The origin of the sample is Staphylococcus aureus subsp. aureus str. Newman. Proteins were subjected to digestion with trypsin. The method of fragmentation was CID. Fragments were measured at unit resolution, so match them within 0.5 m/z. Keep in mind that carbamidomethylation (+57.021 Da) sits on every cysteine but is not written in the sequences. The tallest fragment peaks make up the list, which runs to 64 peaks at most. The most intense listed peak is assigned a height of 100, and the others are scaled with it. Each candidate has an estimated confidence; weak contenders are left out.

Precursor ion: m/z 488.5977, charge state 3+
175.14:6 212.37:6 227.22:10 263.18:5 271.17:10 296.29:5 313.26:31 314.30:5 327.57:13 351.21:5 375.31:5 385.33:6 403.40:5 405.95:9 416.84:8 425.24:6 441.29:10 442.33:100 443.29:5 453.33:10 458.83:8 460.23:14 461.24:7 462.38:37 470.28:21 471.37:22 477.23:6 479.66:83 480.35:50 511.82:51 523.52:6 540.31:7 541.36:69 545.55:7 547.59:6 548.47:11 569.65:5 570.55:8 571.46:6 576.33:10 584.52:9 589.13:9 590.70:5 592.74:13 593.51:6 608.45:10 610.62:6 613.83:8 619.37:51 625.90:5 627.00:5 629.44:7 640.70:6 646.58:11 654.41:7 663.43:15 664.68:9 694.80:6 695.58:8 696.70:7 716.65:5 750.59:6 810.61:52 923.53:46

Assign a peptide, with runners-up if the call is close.
ILYSAFDLVEQR[+10.0083]
Chance of being right: 99%

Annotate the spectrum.
313.26 y2, 442.33 y3, 541.36 y4, 654.41 y5, 385.33 y6 2+, 458.83 y7 2+, 619.37 y10 2+, 227.22 b2, 548.47 b5, 695.58 b6, 810.61 b7, 405.95 b7 2+, 923.53 b8, 462.38 b8 2+, 511.82 b9 2+, 576.33 b10 2+, 425.24 y3-NH3, 453.33 b8-H2O 2+, 443.29 y3 isotope